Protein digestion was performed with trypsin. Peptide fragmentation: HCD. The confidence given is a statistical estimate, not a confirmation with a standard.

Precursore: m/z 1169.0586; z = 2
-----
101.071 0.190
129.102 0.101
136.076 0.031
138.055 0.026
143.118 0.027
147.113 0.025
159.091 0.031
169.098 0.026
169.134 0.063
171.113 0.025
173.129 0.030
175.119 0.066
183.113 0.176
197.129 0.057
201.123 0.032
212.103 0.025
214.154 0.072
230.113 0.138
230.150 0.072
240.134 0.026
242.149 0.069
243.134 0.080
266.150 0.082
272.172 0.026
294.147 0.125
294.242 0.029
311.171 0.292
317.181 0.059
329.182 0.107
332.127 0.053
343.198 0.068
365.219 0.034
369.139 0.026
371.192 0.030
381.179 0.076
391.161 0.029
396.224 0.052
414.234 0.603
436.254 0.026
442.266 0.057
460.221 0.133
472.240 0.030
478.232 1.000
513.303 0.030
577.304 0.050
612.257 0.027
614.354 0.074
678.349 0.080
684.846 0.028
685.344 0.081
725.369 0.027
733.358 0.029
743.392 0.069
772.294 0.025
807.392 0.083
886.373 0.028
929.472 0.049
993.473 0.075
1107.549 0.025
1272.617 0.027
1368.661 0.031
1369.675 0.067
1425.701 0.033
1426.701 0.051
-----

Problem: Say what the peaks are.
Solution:
101.071,Q immonium
129.102,y1-H2O
147.113,y1
159.091,W immonium
169.134,internal-VP-CO
173.129,a2
183.113,b2-H2O
197.129,internal-VP
201.123,b2
212.103,internal-TQ-H2O
214.154,internal-QL-CO
230.113,internal-TQ
230.150,y2-CH4SO
242.149,internal-QL
243.134,internal-LE
294.147,y2
311.171,b3-H2O
317.181,y3-CH4SO
329.182,b3
332.127,internal-PSM(+15.99)
343.198,internal-TQL
371.192,internal-QLE
381.179,y3
414.234,y4-CH4SO
442.266,b4
460.221,y4-H2O
472.240,internal-TQLE
478.232,y4
513.303,y5-CH4SO
577.304,y5
614.354,y6-CH4SO
678.349,y6
743.392,y7-CH4SO
807.392,y7
929.472,y8-CH4SO
993.473,y8

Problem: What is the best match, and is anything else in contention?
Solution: VTQLEGNSC(+57.02)EILWETVPSM(+15.99)K (high)

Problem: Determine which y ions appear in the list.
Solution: y1, y2, y3, y4, y5, y6, y7 and y8.